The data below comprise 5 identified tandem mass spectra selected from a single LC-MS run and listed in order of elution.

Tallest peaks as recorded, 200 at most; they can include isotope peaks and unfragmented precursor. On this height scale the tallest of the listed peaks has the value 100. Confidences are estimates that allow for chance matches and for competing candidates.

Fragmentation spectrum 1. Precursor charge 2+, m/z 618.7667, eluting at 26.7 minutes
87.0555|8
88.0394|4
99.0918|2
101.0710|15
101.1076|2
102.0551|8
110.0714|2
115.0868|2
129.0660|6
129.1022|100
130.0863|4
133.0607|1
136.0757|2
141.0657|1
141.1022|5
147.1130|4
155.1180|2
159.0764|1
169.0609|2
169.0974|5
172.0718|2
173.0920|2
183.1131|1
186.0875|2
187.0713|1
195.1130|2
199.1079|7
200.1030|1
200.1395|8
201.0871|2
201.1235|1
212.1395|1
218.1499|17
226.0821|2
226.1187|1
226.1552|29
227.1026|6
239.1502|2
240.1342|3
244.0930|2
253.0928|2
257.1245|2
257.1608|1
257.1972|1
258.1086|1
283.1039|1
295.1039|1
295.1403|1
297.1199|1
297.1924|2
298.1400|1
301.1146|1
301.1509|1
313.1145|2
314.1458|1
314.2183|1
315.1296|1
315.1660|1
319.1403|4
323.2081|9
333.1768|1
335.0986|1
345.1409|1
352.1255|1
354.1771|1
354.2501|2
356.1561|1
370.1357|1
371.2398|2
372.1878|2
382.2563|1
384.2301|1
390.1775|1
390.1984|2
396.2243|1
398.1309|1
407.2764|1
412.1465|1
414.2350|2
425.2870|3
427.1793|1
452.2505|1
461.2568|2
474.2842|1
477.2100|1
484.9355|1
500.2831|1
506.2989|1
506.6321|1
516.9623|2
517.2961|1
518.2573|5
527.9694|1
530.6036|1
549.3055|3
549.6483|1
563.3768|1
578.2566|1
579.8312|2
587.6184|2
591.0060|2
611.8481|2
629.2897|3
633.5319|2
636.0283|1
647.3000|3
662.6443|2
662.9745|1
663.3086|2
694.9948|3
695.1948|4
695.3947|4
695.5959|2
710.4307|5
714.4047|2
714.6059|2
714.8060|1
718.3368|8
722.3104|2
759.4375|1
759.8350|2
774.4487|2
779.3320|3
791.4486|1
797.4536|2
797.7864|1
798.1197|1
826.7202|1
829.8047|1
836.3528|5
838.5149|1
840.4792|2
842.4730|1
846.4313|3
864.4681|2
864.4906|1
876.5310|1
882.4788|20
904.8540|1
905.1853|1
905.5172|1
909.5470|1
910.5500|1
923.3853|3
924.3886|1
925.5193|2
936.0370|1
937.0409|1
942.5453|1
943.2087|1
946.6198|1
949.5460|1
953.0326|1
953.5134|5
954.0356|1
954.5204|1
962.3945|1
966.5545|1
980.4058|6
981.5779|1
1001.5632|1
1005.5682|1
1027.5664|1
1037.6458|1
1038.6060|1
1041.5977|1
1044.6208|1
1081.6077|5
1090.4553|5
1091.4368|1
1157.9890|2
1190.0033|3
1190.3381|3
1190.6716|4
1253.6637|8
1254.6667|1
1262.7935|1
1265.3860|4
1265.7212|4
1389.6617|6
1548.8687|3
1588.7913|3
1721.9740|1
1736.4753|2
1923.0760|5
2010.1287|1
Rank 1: GAQGSGGGSTSAHY
Assignment confidence: 0.90
Alternatives: none close
PTMs: none
Share of listed intensity explained: 11%
Source protein: Histone-arginine methyltransferase CARM1 (CARM1, Q86X55)
Peak labels:
101.0710 → a2+
129.0660 → b2+
980.4058 → y11+
836.3528 → y9+
1090.4553 → y12-H2O+
319.1403 → y2+
923.3853 → y10+
779.3320 → y8+
110.0714 → imm. H
722.3104 → y7+
257.1245 → b3+
136.0757 → imm. Y
578.2566 → y5+
314.1458 → b4+
962.3945 → y11-H2O+
477.2100 → y4+
297.1199 → b4-NH3+
390.1775 → y3+
1091.4368 → y12-NH3+
924.3886 → y10+ 13C

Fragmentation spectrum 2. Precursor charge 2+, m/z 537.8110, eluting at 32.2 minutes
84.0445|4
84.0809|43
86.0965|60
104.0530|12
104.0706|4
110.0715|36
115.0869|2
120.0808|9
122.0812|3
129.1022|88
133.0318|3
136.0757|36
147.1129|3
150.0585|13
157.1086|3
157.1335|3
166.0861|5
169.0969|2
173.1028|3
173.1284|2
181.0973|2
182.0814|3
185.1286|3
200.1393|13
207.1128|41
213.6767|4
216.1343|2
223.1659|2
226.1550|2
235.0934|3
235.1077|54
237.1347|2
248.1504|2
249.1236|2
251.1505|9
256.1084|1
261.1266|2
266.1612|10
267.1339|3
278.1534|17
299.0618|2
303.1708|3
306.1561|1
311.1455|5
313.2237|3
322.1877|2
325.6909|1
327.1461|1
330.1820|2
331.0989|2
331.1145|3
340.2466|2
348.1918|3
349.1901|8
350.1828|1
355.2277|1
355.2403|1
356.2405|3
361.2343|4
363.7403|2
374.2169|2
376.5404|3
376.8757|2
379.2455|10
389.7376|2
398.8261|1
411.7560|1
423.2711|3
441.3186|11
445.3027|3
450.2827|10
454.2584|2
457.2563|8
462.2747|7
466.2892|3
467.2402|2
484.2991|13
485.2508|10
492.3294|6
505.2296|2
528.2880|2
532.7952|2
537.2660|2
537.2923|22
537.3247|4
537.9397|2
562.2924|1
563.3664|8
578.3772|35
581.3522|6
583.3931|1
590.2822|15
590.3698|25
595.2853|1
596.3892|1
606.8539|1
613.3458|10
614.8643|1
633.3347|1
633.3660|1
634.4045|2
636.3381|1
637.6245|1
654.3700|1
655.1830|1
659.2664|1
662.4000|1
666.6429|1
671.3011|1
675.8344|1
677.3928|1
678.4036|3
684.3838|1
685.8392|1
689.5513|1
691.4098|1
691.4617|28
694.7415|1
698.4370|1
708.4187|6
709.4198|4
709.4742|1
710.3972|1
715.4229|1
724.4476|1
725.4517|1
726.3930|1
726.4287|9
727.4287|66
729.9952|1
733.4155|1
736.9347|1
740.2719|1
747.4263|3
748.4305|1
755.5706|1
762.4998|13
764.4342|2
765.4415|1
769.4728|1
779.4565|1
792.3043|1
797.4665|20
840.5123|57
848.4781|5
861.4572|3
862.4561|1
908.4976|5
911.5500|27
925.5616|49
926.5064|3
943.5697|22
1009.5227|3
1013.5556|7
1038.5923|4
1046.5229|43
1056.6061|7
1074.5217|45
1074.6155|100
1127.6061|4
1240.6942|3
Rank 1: YAIHKIAKM
Assignment confidence: 0.99
Alternatives: none close
PTMs: none
Share of listed intensity explained: 59%
Source protein: Gap junction gamma-1 protein (GJC1, P36383)
Peak labels:
1074.6155 → precursor+
727.4287 → y6+
86.0965 → imm. L/I
840.5123 → y7+
235.1077 → b2+
925.5616 → b8+
84.0809 → imm. K-NH3
207.1128 → a2+
110.0715 → imm. H
136.0757 → imm. Y
911.5500 → y8+
590.3698 → y5+
797.4665 → b7+
278.1534 → y2+
200.1393 → internal-AK
150.0585 → y1+
104.0530 → imm. M
441.3186 → internal-KIAK
450.2827 → internal-AIHK
485.2508 → b4+
613.3458 → b5+
266.1612 → internal-HK
379.2455 → internal-IHK
726.4287 → b6+
251.1505 → internal-IH
349.1901 → y3+
457.2563 → a4+
462.2747 → y4+
708.4187 → b6-H2O+
492.3294 → internal-IHKI
709.4198 → b6-H2O+ 13C
157.1335 → internal-AI-CO
348.1918 → b3+
313.2237 → internal-KIA
185.1286 → internal-AI
467.2402 → b4-H2O+
261.1266 → y2-NH3+
322.1877 → internal-AIH
330.1820 → b3-H2O+
779.4565 → b7-H2O+
769.4728 → a7+
698.4370 → a6+
710.3972 → y6-NH3+

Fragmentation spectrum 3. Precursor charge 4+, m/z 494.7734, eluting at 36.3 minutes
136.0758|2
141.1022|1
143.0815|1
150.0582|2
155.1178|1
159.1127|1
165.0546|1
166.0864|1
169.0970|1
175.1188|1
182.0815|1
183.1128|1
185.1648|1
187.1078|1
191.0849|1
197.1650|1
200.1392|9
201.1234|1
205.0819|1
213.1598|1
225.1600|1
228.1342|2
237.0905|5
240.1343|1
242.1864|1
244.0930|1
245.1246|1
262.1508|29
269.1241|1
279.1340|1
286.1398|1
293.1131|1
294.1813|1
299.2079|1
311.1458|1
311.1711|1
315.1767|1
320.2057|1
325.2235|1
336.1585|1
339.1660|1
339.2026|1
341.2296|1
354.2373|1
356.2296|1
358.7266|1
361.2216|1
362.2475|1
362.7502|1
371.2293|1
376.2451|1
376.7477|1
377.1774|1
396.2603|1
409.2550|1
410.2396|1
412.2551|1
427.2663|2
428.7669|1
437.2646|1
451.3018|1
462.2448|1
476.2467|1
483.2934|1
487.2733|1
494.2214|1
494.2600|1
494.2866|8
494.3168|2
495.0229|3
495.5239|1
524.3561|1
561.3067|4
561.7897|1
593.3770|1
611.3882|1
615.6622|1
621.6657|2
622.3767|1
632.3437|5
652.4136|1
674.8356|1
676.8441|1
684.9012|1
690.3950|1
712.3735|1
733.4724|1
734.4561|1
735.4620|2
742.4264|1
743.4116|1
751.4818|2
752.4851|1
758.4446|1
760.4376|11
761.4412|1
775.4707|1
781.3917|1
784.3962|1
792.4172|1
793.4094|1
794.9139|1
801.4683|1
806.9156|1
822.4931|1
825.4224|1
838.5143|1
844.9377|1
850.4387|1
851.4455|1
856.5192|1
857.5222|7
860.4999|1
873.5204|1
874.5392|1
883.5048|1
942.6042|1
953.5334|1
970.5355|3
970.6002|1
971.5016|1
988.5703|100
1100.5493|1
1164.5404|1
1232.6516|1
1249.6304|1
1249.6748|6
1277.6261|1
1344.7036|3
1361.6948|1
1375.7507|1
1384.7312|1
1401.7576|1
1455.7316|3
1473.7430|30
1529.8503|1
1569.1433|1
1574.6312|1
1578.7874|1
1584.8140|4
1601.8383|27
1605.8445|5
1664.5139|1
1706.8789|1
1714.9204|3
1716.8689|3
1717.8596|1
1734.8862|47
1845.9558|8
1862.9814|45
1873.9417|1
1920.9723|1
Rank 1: IKENLESRRFQVVDSR
Assignment confidence: 0.90
Alternatives: none close
PTMs: none
Share of listed intensity explained: 37%
Source protein: 3-mercaptopyruvate sulfurtransferase (MPST, P25325)
Peak labels:
1734.8862 → y14+
1862.9814 → y15+
262.1508 → y2+
1845.9558 → y15-NH3+
1249.6748 → y10+
1605.8445 → y13+
1716.8689 → y14-H2O+
970.5355 → b8+
1714.9204 → b14+
621.6657 → y15+++
242.1864 → b2+
1232.6516 → y10-NH3+
1361.6948 → y11-NH3+
476.2467 → y4+
175.1188 → y1+
1401.7576 → b11+
245.1246 → y2-NH3+
1717.8596 → y14-H2O+ 13C
371.2293 → b3+
377.1774 → y3+
1384.7312 → b11-NH3+
225.1600 → b2-NH3+
244.0930 → internal-EN
850.4387 → y7+
794.9139 → y13-NH3++
851.4455 → y7+ 13C
Another precursor seems to contribute: NIKAPKVSM [z=2] - y1+ 150.0582, b2+ 228.1342, y2+ 237.0905, y3+ 336.1585, b3+ 356.2296, b4+ 427.2663, y5+ 561.3067, y6+ 632.3437, b6+ 652.4136, b7+ 751.4818, y7+ 760.4376, b8+ 838.5143, y8+ 873.5204

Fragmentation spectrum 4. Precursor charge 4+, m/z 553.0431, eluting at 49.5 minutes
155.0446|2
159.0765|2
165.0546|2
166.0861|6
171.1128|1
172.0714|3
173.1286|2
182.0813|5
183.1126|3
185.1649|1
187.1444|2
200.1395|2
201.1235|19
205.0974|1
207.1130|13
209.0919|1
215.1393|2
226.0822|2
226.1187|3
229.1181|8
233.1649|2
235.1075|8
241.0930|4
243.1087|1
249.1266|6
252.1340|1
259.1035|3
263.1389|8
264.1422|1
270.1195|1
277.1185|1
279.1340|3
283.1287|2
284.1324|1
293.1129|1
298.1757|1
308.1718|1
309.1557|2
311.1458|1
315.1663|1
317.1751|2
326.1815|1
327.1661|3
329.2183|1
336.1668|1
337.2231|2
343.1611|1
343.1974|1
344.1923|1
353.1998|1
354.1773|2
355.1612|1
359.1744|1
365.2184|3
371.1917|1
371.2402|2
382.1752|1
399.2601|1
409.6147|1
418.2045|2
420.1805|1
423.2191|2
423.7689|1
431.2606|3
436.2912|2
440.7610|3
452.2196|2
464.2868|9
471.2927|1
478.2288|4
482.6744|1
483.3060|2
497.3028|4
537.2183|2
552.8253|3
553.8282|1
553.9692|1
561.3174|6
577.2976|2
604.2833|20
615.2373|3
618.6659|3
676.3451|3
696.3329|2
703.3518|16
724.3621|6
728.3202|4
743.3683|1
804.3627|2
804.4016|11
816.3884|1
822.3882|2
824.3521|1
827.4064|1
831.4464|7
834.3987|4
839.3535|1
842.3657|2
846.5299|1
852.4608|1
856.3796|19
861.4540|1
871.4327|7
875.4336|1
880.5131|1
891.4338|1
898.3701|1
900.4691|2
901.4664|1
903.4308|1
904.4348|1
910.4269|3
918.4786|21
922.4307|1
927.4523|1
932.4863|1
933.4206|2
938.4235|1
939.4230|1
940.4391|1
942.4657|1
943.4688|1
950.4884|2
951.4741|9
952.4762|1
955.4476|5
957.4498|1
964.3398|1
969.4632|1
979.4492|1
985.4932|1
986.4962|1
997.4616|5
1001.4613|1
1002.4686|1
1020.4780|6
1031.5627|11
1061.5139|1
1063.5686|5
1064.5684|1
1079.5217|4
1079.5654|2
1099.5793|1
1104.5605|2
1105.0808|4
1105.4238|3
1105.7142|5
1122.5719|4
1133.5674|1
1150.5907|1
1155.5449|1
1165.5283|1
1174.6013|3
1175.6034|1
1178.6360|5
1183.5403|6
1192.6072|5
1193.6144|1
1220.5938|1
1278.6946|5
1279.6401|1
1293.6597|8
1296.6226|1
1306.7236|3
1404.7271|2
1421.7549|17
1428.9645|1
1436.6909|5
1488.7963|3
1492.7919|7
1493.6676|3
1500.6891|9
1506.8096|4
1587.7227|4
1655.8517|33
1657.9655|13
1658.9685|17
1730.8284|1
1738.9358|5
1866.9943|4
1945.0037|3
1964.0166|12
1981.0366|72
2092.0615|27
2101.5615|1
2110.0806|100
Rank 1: VENQFREFKLSKVWRDQ
Assignment confidence: 0.99
Alternatives: none close
PTMs: none
Share of listed intensity explained: 43%
Source protein: Transferrin receptor protein 1 (TFRC, P02786)
Peak labels:
2110.0806 → y16+
1981.0366 → y15+
2092.0615 → y16-H2O+
918.4786 → y7+
604.2833 → y4+
201.1235 → a2+
703.3518 → y5+
1964.0166 → y15-NH3+
1031.5627 → y8+
229.1181 → b2+
831.4464 → y6+
1738.9358 → y13+
1506.8096 → b12+
1105.0808 → precursor++
1866.9943 → y14+
1306.7236 → y10+
1488.7963 → b12-H2O+
418.2045 → y3+
900.4691 → y7-H2O+
452.2196 → b7++
243.1087 → internal-NQ
277.1185 → internal-EF
903.4308 → b7+
329.2183 → internal-KLS
861.4540 → y13-NH3++
315.1663 → a3+
343.1611 → b3+
875.4336 → a7+
901.4664 → y7-H2O+ 13C
904.4348 → b7+ 13C
Another precursor seems to contribute: YAKDVKFGADARALM [z=3] - b2+ 235.1075, b4+ 478.2288, y5+ 561.3174, b5+ 577.2976, y6+ 676.3451, y8+ 804.4016, b7+ 852.4608, y9+ 951.4741, y10+ 1079.5654, y11+ 1178.6360, y12+ 1293.6597, y13+ 1421.7549, y14+ 1492.7919

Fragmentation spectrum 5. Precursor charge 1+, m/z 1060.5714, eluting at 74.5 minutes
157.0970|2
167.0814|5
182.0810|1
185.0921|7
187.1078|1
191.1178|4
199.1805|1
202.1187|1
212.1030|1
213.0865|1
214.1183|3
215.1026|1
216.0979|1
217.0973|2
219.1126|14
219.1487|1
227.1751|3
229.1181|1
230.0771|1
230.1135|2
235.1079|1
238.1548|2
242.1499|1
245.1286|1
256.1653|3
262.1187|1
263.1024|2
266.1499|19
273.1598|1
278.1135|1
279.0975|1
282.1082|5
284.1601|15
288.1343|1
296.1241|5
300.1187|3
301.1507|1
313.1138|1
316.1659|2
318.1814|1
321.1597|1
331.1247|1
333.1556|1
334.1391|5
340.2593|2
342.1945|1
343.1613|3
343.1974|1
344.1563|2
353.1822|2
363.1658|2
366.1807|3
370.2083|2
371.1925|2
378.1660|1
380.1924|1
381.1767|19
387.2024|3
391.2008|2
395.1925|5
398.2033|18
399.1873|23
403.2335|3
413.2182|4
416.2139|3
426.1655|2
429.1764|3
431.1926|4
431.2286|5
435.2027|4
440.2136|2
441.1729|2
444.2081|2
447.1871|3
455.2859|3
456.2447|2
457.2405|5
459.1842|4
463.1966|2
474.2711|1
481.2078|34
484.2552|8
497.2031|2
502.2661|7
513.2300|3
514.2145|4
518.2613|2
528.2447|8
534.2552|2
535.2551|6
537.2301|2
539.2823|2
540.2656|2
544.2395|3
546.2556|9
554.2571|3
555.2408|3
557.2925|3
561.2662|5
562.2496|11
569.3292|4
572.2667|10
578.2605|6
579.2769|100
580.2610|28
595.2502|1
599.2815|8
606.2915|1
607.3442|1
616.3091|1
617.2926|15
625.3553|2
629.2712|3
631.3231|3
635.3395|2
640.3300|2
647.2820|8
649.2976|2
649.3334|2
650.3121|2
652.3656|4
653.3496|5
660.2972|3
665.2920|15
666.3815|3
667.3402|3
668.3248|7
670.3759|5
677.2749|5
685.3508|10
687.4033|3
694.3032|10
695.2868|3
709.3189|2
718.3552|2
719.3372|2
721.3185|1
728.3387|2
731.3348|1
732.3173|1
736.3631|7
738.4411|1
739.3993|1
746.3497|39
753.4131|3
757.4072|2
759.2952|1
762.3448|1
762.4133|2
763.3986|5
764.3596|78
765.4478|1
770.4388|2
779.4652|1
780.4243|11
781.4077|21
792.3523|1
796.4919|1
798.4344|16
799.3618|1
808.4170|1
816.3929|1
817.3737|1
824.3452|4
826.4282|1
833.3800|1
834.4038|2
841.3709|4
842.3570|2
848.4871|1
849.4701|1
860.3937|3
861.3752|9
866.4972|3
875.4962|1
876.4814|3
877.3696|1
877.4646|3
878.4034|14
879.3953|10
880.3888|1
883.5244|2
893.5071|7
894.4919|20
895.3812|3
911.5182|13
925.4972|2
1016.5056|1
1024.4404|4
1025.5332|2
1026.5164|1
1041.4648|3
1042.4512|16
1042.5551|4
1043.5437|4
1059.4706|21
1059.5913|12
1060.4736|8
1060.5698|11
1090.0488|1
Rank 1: LLLDNTQIM
Assignment confidence: 0.90
Alternatives: none close
PTMs: none
Share of listed intensity explained: 14%
Source protein: Origin recognition complex subunit 4 (ORC4, O43929)
Peak labels:
781.4077 → b7-NH3+
894.4919 → b8-NH3+
798.4344 → b7+
911.5182 → b8+
1060.5698 → precursor+
780.4243 → b7-H2O+
893.5071 → b8-H2O+
670.3759 → b6+
653.3496 → b6-NH3+
569.3292 → b5+
652.3656 → b6-H2O+
1043.5437 → precursor-NH3+
1042.5551 → precursor-H2O+
227.1751 → b2+
455.2859 → b4+
834.4038 → y7+
770.4388 → a7+
883.5244 → a8+
391.2008 → y3+
340.2593 → b3+
199.1805 → a2+
817.3737 → y7-NH3+
606.2915 → y5+
816.3929 → y7-H2O+
721.3185 → y6+
Another precursor seems to contribute: FAFDPSVNY [z=1] - y1+ 182.0810, b2+ 219.1126, y2+ 296.1241, b3+ 366.1807, y3+ 395.1925, b4+ 481.2078, b5+ 578.2605, y5+ 579.2769, b6+ 665.2920, y6+ 694.3032, b7+ 764.3596, y7+ 841.3709, b8+ 878.4034

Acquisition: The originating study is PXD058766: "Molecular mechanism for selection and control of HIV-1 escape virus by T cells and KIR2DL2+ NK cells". The study covers Homo sapiens and Human immunodeficiency virus 1. The study examines how HLA-C*12:02-restricted CD8+ T cells select an HIV-1 Pol escape mutant (PolV472A) and how KIR2DL2+ NK cells recognise cells infected with it. HLA class I immunopeptidomes were profiled from CD4.221-C*12:02 cells infected with wild-type NL4-3 or the PolV472A mutant virus, each sample split into odd and even HPLC fraction pools. Sample conditions: strain: CD4.221-C*12:02; material: B lymphoblastoid cells; treatment: HIV-1 NL4-3 PolV472A infection; genotype: virus Pol V472A mutant; time: 3 days post infection; extract: HLA class I peptides (W6/32 immunoprecipitation); fraction: odd fraction pool. No digest: the peptides were measured without adding a protease. Data acquired on Q Exactive HF.